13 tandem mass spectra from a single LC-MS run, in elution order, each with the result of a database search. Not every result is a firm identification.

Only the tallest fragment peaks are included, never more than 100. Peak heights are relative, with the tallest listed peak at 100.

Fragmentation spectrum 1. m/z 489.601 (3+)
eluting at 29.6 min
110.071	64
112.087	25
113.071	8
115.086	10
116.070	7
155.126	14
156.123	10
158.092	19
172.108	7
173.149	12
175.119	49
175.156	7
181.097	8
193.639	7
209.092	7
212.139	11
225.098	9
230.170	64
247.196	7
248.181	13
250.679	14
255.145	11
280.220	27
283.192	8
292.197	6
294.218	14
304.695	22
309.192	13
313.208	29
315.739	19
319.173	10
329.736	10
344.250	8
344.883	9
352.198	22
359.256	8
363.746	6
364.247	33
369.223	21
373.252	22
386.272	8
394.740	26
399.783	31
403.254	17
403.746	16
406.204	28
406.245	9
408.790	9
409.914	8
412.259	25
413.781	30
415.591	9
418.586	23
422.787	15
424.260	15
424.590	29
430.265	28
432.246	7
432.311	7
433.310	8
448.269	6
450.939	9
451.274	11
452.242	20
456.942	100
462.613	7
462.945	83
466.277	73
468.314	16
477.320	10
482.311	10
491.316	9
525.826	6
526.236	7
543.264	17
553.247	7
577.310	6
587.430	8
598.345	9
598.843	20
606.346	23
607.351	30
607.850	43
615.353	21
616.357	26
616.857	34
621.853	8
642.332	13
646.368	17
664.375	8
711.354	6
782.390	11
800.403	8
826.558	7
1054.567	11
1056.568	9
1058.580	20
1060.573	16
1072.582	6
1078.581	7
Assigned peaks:
  110.07 imm H
  112.09 imm R-NH3
  158.09 y1-NH3
  175.12 y1
  230.17 intact tag
  294.22 b1^2
  319.17 y3
  329.74 b2^2
  364.25 b3-H3PO4^2
  406.20 y4
  413.78 b4-H3PO4^2
  456.94 precursor-H3PO4^3
  482.31 b5-H3PO4^2
  525.83 b6-H3PO4^2
  526.24 y5-NH3
  543.26 y5
  587.43 b1
  642.33 y6
  711.35 y7-H3PO4
  782.39 y8-H3PO4
  826.56 b4-H3PO4
Candidate: [TMT6plex]-K[TMT6plex]AS[Phospho]VHSSGR
Certainty: confident
Molecular formula: C53[13C]8H106N17[15N]2O20P | Intensity explained: 30% | Source protein: FACT complex subunit SPT16 (SUPT16H, Q9Y5B9) | Neutral mass: 1465.781 Da

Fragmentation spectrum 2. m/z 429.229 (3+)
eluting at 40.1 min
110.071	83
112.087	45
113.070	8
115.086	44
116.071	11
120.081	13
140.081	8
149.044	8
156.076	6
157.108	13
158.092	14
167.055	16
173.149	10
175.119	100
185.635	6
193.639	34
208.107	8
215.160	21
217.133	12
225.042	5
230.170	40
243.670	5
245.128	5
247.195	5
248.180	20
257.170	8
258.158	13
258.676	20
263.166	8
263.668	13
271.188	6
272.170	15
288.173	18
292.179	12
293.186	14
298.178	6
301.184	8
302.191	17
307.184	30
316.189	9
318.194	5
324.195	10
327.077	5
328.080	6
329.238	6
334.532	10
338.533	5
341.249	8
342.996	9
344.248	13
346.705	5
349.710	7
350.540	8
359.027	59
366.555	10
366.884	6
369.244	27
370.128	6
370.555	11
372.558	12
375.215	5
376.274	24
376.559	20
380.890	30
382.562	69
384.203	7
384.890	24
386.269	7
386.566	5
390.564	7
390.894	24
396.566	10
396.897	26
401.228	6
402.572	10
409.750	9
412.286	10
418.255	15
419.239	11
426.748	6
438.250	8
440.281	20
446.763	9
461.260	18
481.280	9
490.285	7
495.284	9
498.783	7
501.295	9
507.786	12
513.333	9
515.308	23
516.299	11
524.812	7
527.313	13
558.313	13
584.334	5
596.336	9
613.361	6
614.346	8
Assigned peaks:
  112.09 imm R-NH3
  120.08 imm F
  157.11 y1-H2O
  158.09 y1-NH3
  175.12 y1
  193.64 b1^2
  230.17 intact tag
  263.67 b3-H2O^2
  288.17 y4^2
  307.18 b4-H3PO4^2
  386.27 b1
  396.57 precursor-H3PO4^3
  401.23 PFR internal
  440.28 b2-NH3
  461.26 y3-NH3
  527.31 b3-NH3
  558.31 y4-NH3
  613.36 b4-H3PO4
Candidate: [TMT6plex]-RASS[Phospho]PFRR
Certainty: leaning
Runners-up: [TMT6plex]-RAS[Phospho]SPFRR (doubtful)
Source protein: Nucleolar and coiled-body phosphoprotein 1 (NOLC1, Q14978) | Neutral mass: 1284.665 Da

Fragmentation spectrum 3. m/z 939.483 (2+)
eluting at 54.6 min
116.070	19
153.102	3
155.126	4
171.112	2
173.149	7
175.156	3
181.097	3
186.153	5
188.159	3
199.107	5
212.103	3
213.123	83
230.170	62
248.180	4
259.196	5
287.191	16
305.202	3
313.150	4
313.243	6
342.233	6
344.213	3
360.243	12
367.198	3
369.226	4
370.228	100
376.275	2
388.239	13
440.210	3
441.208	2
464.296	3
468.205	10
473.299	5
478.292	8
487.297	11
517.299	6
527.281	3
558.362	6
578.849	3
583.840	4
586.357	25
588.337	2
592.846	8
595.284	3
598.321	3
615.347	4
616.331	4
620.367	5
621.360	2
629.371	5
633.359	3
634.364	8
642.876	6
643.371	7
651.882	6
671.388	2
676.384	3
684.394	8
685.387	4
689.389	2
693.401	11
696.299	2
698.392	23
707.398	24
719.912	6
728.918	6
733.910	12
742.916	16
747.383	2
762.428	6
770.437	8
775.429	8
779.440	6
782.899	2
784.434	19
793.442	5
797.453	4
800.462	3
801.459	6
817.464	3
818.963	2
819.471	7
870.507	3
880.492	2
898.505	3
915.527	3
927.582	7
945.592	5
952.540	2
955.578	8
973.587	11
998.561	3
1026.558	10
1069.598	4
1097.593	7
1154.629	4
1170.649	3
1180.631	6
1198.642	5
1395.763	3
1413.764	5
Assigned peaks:
  116.07 y1
  213.12 y2
  230.17 intact tag
  259.20 a1
  287.19 b1
  313.15 PNT internal
  367.20 y4-H2O
  370.23 b2-H3PO4
  440.21 a2
  441.21 PNTQ internal
  468.21 b2
  583.84 b7-H3PO4^2
  586.36 PMK[TMT6plex] internal
  598.32 b4-H3PO4
  634.36 b8-H3PO4^2
  696.30 b4
  698.39 b9-H3PO4^2
  733.91 b10-H3PO4^2
  747.38 b9^2
  782.90 b10^2
  784.43 b11-H3PO4^2
  797.45 PMK[TMT6plex]PN internal
  898.51 PMK[TMT6plex]PNT internal
  955.58 b5-H3PO4
Candidate: [TMT6plex]-GT[Phospho]PMK[TMT6plex]PNTQATPP
Certainty: leaning
Runners-up: [TMT6plex]-GTPMK[TMT6plex]PNT[Phospho]QATPP (doubtful); [TMT6plex]-GTPMK[TMT6plex]PNTQAT[Phospho]PP (doubtful)
Source protein: Intercellular adhesion molecule 1 (ICAM1, P05362) | Neutral mass: 1876.951 Da

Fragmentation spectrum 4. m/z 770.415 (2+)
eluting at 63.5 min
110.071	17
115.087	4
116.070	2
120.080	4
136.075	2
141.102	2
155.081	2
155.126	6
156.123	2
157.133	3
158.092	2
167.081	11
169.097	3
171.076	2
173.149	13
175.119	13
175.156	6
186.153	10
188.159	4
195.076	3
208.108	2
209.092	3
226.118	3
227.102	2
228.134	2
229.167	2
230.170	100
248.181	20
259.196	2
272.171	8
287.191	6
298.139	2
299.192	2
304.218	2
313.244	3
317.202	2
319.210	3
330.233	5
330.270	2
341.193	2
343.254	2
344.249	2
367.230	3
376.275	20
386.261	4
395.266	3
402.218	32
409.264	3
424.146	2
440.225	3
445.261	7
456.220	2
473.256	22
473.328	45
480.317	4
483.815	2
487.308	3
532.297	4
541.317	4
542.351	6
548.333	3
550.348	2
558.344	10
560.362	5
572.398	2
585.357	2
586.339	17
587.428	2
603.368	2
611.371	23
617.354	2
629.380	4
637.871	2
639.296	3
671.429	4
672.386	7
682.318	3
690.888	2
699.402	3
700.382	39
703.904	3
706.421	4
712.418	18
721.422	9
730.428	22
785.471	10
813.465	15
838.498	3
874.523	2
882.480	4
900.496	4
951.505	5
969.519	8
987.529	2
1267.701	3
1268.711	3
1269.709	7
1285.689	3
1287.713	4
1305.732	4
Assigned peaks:
  230.17 intact tag
  259.20 a1
  287.19 b1
  376.28 y1
  402.22 b2
  445.26 a3
  473.26 b3
  473.33 y2
  542.35 y3-H3PO4
  558.34 a4
  586.34 b4
  629.38 y4-H3PO4
  672.39 a5
  700.38 b5
  721.42 precursor-H3PO4^2
  785.47 a6
  813.47 b6
  882.48 b7-H2O
  900.50 b7
  969.52 b8-H3PO4
Candidate: [TMT6plex]-GDALNLSS[Phospho]PK[TMT6plex]
Certainty: leaning
Runners-up: [TMT6plex]-GDALNLS[Phospho]SPK[TMT6plex] (doubtful)
Neutral mass: 1538.815 Da

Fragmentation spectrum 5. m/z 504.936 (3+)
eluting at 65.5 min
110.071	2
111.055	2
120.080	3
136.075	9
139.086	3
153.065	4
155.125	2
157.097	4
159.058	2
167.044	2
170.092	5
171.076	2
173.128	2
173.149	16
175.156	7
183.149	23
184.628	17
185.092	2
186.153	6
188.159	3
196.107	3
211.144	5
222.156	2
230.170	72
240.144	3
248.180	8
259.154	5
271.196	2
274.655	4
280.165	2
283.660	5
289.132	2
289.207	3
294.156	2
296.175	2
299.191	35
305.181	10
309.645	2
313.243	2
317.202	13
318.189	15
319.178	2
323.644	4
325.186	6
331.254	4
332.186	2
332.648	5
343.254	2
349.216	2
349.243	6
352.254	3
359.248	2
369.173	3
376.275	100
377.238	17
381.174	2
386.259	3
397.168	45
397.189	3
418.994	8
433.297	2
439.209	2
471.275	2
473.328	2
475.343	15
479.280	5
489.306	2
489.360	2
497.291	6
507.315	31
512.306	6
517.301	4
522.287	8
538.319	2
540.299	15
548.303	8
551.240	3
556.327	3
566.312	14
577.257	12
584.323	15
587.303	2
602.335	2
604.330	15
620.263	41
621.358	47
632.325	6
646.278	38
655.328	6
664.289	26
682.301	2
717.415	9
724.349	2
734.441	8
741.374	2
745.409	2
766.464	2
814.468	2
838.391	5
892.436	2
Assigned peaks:
  230.17 intact tag
  325.19 PLN internal
  359.25 y1-NH3
  369.17 a1
  376.28 y1
  397.17 b1
  489.31 y2-H2O
  497.29 b3-H3PO4
  507.32 y2
  577.26 b3-H2O
  584.32 b4-H3PO4
  604.33 y3-NH3
  621.36 y3
  664.29 b4-H2O
  682.30 b4
  717.42 y4-NH3
  734.44 y4
  814.47 y5-NH3
  892.44 b6
Candidate: [TMT6plex]-S[Phospho]PTSPLNMK[TMT6plex]
Certainty: fairly confident
Molecular formula: C57[13C]8H112N13[15N]2O21PS | Intensity explained: 45% | Source protein: SWI/SNF-related matrix-associated actin-dependent regulator of chromatin subfamily A member 1 (SMARCA1, P28370) | Neutral mass: 1511.786 Da

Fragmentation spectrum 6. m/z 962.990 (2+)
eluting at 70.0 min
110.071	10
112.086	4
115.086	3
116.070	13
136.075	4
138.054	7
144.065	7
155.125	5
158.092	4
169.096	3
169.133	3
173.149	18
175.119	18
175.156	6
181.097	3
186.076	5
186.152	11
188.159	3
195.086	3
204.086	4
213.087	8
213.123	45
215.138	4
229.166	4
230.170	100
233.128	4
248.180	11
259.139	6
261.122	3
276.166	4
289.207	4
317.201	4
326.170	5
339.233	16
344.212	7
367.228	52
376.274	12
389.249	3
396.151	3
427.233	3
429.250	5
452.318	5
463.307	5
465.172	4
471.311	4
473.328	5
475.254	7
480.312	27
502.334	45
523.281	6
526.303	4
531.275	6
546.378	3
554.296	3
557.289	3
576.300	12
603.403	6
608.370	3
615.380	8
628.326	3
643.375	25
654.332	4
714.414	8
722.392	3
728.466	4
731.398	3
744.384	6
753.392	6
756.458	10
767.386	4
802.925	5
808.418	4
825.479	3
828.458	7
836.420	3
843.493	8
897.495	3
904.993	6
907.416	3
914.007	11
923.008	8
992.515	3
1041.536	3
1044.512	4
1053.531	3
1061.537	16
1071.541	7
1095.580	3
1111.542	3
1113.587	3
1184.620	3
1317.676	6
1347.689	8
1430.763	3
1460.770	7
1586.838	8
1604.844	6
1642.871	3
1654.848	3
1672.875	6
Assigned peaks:
  110.07 imm H
  112.09 imm R-NH3
  136.08 imm Y
  158.09 y1-NH3
  175.12 y1
  230.17 intact tag
  259.14 y2-NH3
  276.17 y2
  326.17 PDL internal
  339.23 a1
  367.23 b1
  389.25 y3
  452.32 a2
  480.31 b2
  502.33 y4
  615.38 a3
  643.38 b3
  714.41 y6
  728.47 a4
  756.46 b4
  825.48 b5-H2O
  828.46 y7
  843.49 b5
  914.01 precursor-H3PO4^2
  1071.54 y10-H3PO4
  1113.59 b8-H3PO4
  1184.62 y11-H3PO4
  1347.69 y12-H3PO4
  1460.77 y13-H3PO4
Candidate: [TMT6plex]-HLYISSS[Phospho]NPDLITR
Certainty: tentative
Runners-up: [TMT6plex]-HLYISS[Phospho]SNPDLITR (tentative)
Source protein: Tyrosine-protein phosphatase non-receptor type 21 (PTPN21, Q16825) | Neutral mass: 1923.965 Da

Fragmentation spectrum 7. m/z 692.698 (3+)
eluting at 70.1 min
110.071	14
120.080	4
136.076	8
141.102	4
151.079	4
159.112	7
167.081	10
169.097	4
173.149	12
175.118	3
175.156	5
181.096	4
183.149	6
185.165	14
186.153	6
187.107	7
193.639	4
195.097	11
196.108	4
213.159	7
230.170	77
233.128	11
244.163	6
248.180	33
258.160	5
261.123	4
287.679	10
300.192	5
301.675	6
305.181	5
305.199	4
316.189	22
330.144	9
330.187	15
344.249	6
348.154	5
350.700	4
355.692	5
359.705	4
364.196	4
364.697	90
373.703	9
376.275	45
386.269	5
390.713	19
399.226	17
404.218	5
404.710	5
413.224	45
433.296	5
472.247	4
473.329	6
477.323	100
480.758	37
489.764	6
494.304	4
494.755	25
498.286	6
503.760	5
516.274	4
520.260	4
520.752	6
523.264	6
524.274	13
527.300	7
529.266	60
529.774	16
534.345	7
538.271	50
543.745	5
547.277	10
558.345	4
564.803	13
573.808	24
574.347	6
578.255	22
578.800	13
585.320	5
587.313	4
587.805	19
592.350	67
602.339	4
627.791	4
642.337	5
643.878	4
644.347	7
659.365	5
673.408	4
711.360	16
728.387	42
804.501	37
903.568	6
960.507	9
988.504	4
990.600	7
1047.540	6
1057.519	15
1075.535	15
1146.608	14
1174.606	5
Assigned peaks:
  136.08 imm Y
  159.11 SV-CO internal
  169.10 SV-H2O internal
  185.17 VL-CO internal
  187.11 SV internal
  193.64 b1^2
  213.16 VL internal
  230.17 intact tag
  233.13 PY-CO internal
  258.16 b2^2
  261.12 PY internal
  300.19 SVL internal
  301.68 b3^2
  330.14 PYS-H2O internal
  330.19 b4^2
  348.15 PYS internal
  364.70 b5-H3PO4^2
  376.28 y1
  386.27 b1
  413.22 b6-H3PO4^2
  477.32 y2
  494.76 b7-H3PO4^2
  498.29 b2-NH3
  538.27 b8-H3PO4^2
  543.75 b7^2
  574.35 a3
  578.26 b8-H2O^2
  585.32 b3-NH3
  587.81 b9-H3PO4^2
  592.35 y3
  602.34 b3
  627.79 b9-H2O^2
  642.34 b4-NH3
  644.35 b10-H3PO4^2
  659.37 b4
  673.41 y4-H2O
  728.39 b5-H3PO4
  804.50 y5
  903.57 y6
  988.50 b7-H3PO4
  990.60 y7
  1075.54 b8-H3PO4
  1174.61 b9-H3PO4
Candidate: [TMT6plex]-RESGS[Phospho]PYSVLVDTK[TMT6plex]
Certainty: confident
Molecular formula: C82[13C]8H149N20[15N]2O31P | Intensity explained: 59% | Source protein: Zinc finger protein 652 (ZNF652, Q9Y2D9) | Neutral mass: 2075.072 Da

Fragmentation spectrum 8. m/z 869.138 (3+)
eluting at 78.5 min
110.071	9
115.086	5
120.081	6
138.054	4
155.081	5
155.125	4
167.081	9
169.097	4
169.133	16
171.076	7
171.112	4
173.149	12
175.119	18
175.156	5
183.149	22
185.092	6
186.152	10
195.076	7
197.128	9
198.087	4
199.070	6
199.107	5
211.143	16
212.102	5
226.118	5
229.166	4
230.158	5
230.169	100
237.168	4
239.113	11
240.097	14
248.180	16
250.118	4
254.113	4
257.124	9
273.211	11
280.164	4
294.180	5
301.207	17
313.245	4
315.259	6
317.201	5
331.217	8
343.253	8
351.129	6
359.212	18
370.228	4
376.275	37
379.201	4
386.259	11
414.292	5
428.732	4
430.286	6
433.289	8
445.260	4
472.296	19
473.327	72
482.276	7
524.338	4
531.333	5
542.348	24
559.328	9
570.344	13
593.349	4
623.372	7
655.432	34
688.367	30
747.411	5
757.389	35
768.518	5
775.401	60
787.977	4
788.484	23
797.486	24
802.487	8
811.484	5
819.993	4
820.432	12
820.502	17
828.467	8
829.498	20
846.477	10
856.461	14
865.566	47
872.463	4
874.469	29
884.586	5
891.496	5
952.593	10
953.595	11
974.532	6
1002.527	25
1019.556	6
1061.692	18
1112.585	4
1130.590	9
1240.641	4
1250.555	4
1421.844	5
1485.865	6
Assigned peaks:
  169.13 PV-CO internal
  171.11 TP-CO internal
  183.15 PL-CO internal
  197.13 PV internal
  199.11 TP internal
  211.14 PL internal
  230.17 intact tag
  237.17 y2^2
  257.12 QQ internal
  294.18 PVP internal
  331.22 a1
  359.21 b1
  376.28 y1
  433.29 y6-H3PO4^2
  472.30 b2
  473.33 y2
  482.28 y6^2
  531.33 a3
  542.35 y3-H3PO4
  559.33 b3
  655.43 y4-H3PO4
  688.37 b4
  747.41 a5
  757.39 b5-H2O
  768.52 y5-H3PO4
  775.40 b5
  846.48 a6
  856.46 b6-H2O
  865.57 y6-H3PO4
  874.47 b6
  974.53 a7
  1002.53 b7
  1061.69 y8-H3PO4
  1112.59 b8-H2O
  1130.59 b8
  1240.64 b9-H2O
Candidate: [TMT6plex]-ELSESVQQQSTPVPLIS[Phospho]PK[TMT6plex]
Certainty: confident
Molecular formula: C106[13C]8H192N25[15N]2O39P | Intensity explained: 60% | Source protein: MYND-type zinc finger-containing chromatin reader ZMYND8 (ZMYND8, Q9ULU4) | Neutral mass: 2604.392 Da

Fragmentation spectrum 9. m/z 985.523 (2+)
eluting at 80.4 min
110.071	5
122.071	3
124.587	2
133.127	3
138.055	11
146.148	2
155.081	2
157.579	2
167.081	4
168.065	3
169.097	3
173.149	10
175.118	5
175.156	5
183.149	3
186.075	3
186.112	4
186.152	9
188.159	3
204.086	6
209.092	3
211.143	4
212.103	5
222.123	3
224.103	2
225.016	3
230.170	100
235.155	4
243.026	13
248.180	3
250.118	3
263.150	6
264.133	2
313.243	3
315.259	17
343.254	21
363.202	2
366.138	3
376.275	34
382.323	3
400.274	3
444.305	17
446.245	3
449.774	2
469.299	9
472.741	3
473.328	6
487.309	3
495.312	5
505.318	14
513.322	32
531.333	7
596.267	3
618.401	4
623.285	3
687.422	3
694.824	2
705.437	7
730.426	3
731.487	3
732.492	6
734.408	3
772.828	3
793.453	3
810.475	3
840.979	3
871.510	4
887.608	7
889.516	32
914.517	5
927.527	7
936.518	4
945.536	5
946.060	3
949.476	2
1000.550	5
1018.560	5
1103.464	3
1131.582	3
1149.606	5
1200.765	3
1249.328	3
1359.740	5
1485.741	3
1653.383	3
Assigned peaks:
  230.17 intact tag
  315.26 a1
  343.25 b1
  376.28 y1
  444.31 b2
  487.31 y2-H2O
  505.32 y2
  513.32 b3-H3PO4
  618.40 y3
  687.42 y4-H2O
  705.44 y4
  871.51 y6-H2O
  889.52 y6
  936.52 precursor-H3PO4^2
  1000.55 y7-H2O
  1018.56 y7
  1131.58 y8-H2O
  1149.61 y8
  1359.74 y10
Candidate: [TMT6plex]-ITS[Phospho]PLMEPSSIEK[TMT6plex]
Certainty: confident
Molecular formula: C78[13C]8H147N16[15N]2O29PS | Intensity explained: 55% | Source protein: Proteasome subunit alpha type-5 (PSMA5, P28066) | Neutral mass: 1969.031 Da

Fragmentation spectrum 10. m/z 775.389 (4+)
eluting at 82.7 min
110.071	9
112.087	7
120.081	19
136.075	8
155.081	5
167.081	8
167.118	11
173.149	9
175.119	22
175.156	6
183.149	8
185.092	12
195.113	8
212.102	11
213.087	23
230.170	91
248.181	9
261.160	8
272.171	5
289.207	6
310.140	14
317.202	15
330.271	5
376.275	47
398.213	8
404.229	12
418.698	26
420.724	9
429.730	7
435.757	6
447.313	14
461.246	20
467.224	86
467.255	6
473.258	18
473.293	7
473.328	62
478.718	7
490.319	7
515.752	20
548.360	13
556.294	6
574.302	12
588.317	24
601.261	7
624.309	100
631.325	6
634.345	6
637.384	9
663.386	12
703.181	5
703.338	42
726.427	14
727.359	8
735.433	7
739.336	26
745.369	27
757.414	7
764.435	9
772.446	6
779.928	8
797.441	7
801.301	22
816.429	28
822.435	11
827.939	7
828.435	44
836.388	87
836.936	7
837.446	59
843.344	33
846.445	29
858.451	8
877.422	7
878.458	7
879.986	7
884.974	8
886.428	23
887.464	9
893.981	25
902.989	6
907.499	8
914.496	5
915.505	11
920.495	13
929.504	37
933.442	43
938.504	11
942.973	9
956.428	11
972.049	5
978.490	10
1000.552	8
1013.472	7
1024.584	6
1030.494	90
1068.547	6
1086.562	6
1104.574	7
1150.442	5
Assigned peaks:
  112.09 imm R-NH3
  136.08 imm Y
  167.12 PP-CO internal
  175.12 y1
  185.09 PD-CO internal
  195.11 PP internal
  213.09 PD internal
  230.17 intact tag
  289.21 a1
  310.14 PPD internal
  317.20 b1
  404.23 y4
  418.70 y8^2
  461.25 y5
  467.22 y9^2
  473.26 b3-H3PO4
  473.29 DK[TMT6plex] internal
  515.75 y10^2
  574.30 b4-H3PO4
  588.32 DK[TMT6plex]D internal
  601.26 PPDYGA internal
  624.31 y6
  631.33 b5-H3PO4
  739.34 y7
  745.37 b6-H3PO4
  779.93 b11-H3PO4^2
  836.39 y8
  837.45 b12-H3PO4^2
  843.34 b6
  858.45 b7-H3PO4
  877.42 b12-H2O^2
  886.43 b12^2
  893.98 b13-H3PO4^2
  929.50 b14-H3PO4^2
  933.44 y9
  942.97 b13^2
  956.43 b7
  978.49 b14^2
  1013.47 y10-NH3
  1030.49 y10
  1086.56 b9-H3PO4
Candidate: [TMT6plex]-SS[Phospho]STGNLLDK[TMT6plex]DDLAIPPPDYGAASR
Certainty: tentative
Runners-up: [TMT6plex]-SSS[Phospho]TGNLLDK[TMT6plex]DDLAIPPPDYGAASR (doubtful); [TMT6plex]-SSST[Phospho]GNLLDK[TMT6plex]DDLAIPPPDYGAASR (doubtful)
Source protein: BAR/IMD domain-containing adapter protein 2 (BAIAP2, Q9UQB8) | Neutral mass: 3097.527 Da

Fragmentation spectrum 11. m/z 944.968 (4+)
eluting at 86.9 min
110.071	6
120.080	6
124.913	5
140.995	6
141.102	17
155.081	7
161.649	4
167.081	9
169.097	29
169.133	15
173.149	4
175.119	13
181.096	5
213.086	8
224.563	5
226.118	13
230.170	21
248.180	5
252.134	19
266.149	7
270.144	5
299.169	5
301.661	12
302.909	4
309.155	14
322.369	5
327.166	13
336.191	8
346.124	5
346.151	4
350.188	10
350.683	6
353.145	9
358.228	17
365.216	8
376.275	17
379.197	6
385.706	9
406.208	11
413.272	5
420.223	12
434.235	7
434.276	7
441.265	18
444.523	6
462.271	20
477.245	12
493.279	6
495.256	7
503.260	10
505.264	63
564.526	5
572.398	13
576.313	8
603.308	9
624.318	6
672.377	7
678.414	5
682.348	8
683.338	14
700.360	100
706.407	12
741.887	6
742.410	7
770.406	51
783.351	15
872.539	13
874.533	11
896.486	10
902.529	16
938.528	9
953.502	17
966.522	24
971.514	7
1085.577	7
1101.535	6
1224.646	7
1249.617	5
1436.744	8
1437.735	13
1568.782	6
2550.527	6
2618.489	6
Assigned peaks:
  175.12 y1
  226.12 PAG internal
  230.17 intact tag
  252.13 PPG internal
  266.15 PPA internal
  270.14 TPA internal
  327.17 PAGT internal
  350.68 y6^2
  358.23 b2
  365.22 PAPV internal
  420.22 PAPPG internal
  441.27 b3-CH4SO
  462.27 PPAPV internal
  495.26 PAGTPA internal
  505.26 b3
  603.31 y5
  682.35 y6-H2O
  683.34 y6-NH3
  700.36 y6
  706.41 b6-CH4SO
  742.41 a6
  770.41 b6
  896.49 y8-H3PO4
  902.53 b8-CH4SO
  938.53 a8
  953.50 y9-H3PO4
  966.52 b8
  1224.65 y12-H3PO4
  1436.74 y14-H3PO4
  1437.74 y14-H3PO4 isotope
Candidate: [TMT6plex]-GAM[Oxidation]PPAPVPAGTPAPPGPATMMPDGTLGLT[Phospho]PPTTER
Certainty: leaning
Runners-up: [TMT6plex]-GAM[Oxidation]PPAPVPAGTPAPPGPATMMPDGT[Phospho]LGLTPPTTER (doubtful); [TMT6plex]-GAM[Oxidation]PPAPVPAGT[Phospho]PAPPGPATMMPDGTLGLTPPTTER (doubtful)
Source protein: Non-POU domain-containing octamer-binding protein (NONO, Q15233) | Neutral mass: 3775.843 Da

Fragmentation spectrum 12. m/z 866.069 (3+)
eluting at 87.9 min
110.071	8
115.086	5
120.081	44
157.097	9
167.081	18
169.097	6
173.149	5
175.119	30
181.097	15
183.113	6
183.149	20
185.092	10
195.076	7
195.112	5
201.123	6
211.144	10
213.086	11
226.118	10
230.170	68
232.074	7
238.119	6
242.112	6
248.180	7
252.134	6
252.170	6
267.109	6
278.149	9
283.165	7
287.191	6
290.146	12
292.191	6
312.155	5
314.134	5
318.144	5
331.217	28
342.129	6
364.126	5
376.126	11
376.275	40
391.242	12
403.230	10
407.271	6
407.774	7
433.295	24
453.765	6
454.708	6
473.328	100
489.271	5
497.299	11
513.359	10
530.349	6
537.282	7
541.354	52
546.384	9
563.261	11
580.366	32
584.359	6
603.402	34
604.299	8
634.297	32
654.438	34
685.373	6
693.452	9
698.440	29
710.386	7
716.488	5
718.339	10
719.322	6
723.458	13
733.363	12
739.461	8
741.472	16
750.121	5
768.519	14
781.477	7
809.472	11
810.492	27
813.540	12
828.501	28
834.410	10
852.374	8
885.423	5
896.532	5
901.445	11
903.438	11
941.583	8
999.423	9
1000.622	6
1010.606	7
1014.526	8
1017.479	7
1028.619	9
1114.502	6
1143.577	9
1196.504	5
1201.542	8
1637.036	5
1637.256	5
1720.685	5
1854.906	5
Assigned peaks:
  175.12 y1
  230.17 intact tag
  290.15 y2
  331.22 b1
  403.23 y3
  513.36 a3
  541.35 b3
  563.26 y4
  634.30 y5
  654.44 b4
  723.46 b5-H2O
  733.36 y6
  741.47 b5
  810.49 b6-H2O
  828.50 b6
  834.41 y7
  903.44 y8-H3PO4
  941.58 b7
  1000.62 a8
  1010.61 b8-H2O
  1017.48 y9-H3PO4
  1028.62 b8
Candidate: [TMT6plex]-TPLLSSLSATS[Phospho]NNS[Phospho]TVAC[Carbamidomethyl]IDR
Certainty: tentative
Runners-up: [TMT6plex]-TPLLSSLSAT[Phospho]SNNS[Phospho]TVAC[Carbamidomethyl]IDR (tentative); [TMT6plex]-TPLLSSLSAT[Phospho]S[Phospho]NNSTVAC[Carbamidomethyl]IDR (doubtful)
Source protein: Epidermal growth factor receptor (EGFR, P00533) | Neutral mass: 2595.185 Da

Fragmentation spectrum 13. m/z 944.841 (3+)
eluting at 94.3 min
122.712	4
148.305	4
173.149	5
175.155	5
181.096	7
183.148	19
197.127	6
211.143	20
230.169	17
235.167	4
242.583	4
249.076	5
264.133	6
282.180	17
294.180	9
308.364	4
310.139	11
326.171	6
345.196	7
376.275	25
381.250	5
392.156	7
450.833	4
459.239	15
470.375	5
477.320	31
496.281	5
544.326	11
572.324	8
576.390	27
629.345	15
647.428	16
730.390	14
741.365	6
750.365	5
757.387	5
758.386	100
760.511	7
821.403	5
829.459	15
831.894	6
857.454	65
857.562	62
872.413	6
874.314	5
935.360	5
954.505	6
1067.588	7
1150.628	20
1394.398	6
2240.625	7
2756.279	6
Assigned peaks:
  183.15 PL-CO internal
  197.13 VP internal
  211.14 PL internal
  230.17 intact tag
  282.18 PLA internal
  326.17 EVP internal
  345.20 b1
  376.28 y1
  381.25 PLAV internal
  392.16 PLT[Phospho] internal
  459.24 b2
  477.32 y2
  544.33 a3
  572.32 b3
  576.39 y3
  629.35 b4
  647.43 y4
  730.39 a5
  741.37 b5-NH3
  758.39 b5
  760.51 y5
  829.46 a6
  857.45 b6
  857.56 y6
  954.51 b7
  1067.59 b8
  1150.63 b9-H3PO4
Candidate: [TMT6plex]-DNLGEVPLT[Phospho]PTEEASLPLAVTK[TMT6plex]
Certainty: leaning
Runners-up: [TMT6plex]-DNLGEVPLTPTEEAS[Phospho]LPLAVTK[TMT6plex] (doubtful); [TMT6plex]-DNLGEVPLTPT[Phospho]EEASLPLAVTK[TMT6plex] (doubtful)
Source protein: Neurobeachin-like protein 2 (NBEAL2, Q6ZNJ1) | Neutral mass: 2831.501 Da

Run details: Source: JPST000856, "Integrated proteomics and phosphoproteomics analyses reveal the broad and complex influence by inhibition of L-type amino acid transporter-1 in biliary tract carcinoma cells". The material is from Homo sapiens. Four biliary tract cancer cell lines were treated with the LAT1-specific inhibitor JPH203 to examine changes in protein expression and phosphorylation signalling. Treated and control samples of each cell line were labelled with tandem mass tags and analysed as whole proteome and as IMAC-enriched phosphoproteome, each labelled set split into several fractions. The sample: strain: HuCCT1; material: biliary tract cancer cells; extract: IMAC phosphopeptide enrichment. The protease here was trypsin. Acquired on Q Exactive.